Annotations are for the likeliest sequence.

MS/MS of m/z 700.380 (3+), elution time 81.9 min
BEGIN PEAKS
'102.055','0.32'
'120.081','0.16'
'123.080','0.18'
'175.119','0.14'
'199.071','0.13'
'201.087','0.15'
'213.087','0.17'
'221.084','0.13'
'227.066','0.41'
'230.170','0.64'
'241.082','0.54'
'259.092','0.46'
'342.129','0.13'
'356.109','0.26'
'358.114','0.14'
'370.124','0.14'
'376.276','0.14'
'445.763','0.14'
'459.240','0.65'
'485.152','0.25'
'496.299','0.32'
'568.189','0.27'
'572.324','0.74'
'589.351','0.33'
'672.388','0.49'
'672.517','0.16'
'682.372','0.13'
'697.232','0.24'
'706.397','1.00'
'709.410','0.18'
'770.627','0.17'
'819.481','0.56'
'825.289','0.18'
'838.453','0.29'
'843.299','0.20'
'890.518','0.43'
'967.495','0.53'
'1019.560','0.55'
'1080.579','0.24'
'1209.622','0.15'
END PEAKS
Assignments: [(175.119, "y1 +R"), (496.299, "y4 +HLA"), (709.410, "y6 +NV"), (838.453, "y7 +E"), (967.495, "y8 +E"), (1080.579, "y9 +L"), (1209.622, "y10 +Q[Deamidated]"), (706.397, "b4"), (819.481, "b5 +L"), (890.518, "b6 +A"), (1019.560, "b7 +Q[Deamidated]"), (102.055, "immonium E"), (120.081, "immonium F"), (230.170, "whole tag")]
Putative peptide: [TMT6plex]-FLSELAQ[Deamidated]LEENVHLAR (99%)
Formula: C91[13C]4H152N23[15N]O29
Monoisotopic mass: 2098.1262 Da
Intensity explained: 44%
Bonds covered: 9 of 15
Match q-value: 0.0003
Source protein: Myomesin 2 (Myom2, Q14BI5)
Protein positions: 104-119
Order not fixed by the main ion series: F1-E4, N11-V12, H13-A15

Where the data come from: The sample comes from Mus musculus. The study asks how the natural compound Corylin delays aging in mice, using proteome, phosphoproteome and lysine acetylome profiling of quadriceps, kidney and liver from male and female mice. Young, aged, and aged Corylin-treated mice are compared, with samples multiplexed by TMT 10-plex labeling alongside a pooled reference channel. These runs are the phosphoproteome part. Sample conditions: strain: C57BL/6J; material: quadriceps muscle; extract: TiO2 phosphopeptide enrichment (acetyl-lysine flow-through); sex: male; mixed groups: young, aged, aged + Corylin, pooled reference. Protein cleavage by trypsin. Acquired on Orbitrap Fusion Lumos.